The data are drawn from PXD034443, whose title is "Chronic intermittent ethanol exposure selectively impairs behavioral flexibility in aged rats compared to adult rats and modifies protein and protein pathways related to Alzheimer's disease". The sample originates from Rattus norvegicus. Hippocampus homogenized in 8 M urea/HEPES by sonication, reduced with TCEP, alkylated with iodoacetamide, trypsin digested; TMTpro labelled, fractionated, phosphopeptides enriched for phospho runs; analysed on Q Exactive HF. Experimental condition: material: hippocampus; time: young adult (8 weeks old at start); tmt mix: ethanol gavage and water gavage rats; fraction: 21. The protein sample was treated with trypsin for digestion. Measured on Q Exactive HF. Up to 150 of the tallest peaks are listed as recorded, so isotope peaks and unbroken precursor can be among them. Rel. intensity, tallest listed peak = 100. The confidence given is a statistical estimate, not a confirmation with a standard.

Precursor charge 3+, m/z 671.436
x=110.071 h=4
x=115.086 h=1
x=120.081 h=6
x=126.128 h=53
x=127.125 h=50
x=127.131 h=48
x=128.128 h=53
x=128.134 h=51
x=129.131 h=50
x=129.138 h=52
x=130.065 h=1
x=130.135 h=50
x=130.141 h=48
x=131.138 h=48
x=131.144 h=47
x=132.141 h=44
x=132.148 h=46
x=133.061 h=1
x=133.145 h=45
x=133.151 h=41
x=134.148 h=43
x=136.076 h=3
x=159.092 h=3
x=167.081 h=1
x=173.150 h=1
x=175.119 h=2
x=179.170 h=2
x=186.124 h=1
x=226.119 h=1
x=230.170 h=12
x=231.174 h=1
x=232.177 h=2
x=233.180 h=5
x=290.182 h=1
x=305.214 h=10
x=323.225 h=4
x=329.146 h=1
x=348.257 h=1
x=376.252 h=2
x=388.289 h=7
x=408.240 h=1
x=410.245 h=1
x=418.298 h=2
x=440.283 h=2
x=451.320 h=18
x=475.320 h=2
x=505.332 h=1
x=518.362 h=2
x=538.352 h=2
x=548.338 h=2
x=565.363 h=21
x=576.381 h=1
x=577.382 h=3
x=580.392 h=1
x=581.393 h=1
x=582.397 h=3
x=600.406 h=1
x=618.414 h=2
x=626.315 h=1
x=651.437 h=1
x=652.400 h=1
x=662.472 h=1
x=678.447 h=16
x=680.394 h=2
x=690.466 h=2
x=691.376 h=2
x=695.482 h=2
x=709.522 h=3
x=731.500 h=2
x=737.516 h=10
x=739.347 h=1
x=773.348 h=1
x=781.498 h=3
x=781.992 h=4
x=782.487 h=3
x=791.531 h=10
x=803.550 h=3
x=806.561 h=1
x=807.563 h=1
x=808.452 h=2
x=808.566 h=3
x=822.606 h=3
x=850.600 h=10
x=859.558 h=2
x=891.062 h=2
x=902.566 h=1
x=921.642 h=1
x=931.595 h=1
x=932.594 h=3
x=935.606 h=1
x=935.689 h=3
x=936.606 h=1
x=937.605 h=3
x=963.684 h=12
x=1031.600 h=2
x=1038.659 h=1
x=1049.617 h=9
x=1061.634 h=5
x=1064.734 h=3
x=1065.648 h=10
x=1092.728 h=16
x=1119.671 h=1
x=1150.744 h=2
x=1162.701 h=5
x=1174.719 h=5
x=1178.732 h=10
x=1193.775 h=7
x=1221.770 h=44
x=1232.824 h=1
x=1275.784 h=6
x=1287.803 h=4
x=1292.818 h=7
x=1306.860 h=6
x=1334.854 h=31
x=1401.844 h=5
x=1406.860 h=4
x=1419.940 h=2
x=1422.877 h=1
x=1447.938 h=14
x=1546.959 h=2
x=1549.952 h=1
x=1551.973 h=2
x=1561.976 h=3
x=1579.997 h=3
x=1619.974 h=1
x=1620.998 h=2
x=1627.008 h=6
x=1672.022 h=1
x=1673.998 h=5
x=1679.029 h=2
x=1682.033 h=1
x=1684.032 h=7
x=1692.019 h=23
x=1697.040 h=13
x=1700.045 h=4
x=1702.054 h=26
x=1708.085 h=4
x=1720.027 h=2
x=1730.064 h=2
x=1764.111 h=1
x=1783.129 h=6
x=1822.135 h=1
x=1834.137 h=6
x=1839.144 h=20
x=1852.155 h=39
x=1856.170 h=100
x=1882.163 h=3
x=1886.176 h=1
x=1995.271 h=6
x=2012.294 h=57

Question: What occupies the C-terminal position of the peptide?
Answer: Lysine, i.e. K.

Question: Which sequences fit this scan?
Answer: (tmtpro)-K(tmtpro)LLEELLNK(tmtpro) (prob. 0.99)

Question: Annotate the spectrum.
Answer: {"2012.294": "precursor", "126.128": "reporter ion", "128.128": "reporter ion", "129.138": "reporter ion", "128.134": "reporter ion", "130.135": "reporter ion", "129.131": "reporter ion", "127.125": "reporter ion", "131.138": "reporter ion", "127.131": "reporter ion", "130.141": "reporter ion", "131.144": "reporter ion", "132.148": "reporter ion", "133.145": "reporter ion", "132.141": "reporter ion", "1221.770": "b5", "134.148": "reporter ion", "133.151": "reporter ion", "1334.854": "b6", "565.363": "y2", "451.320": "y1", "1092.728": "b4", "678.447": "y3", "1447.938": "b7", "963.684": "b3", "850.600": "b2", "305.214": "tag ion", "791.531": "y4", "737.516": "b1", "1049.617": "y6", "1193.775": "a5", "1306.860": "a6", "1275.784": "y8", "1162.701": "y7", "935.689": "a3", "822.606": "a2", "709.522": "a1", "1561.976": "b8", "1064.734": "a4", "781.498": "b8^2", "538.352": "b4-17^2", "548.338": "y2-17", "1031.600": "y6-18", "1419.940": "a7", "902.566": "y5-18"}

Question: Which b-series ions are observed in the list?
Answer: b1, b2, b3, b4, b5, b6, b7 and b8.

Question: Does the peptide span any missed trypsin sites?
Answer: The missed-cleavage count is 1, with no cut after K1.

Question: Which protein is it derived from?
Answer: Exocyst complex component 2 (Exoc2, O54921), residues 894 to 902.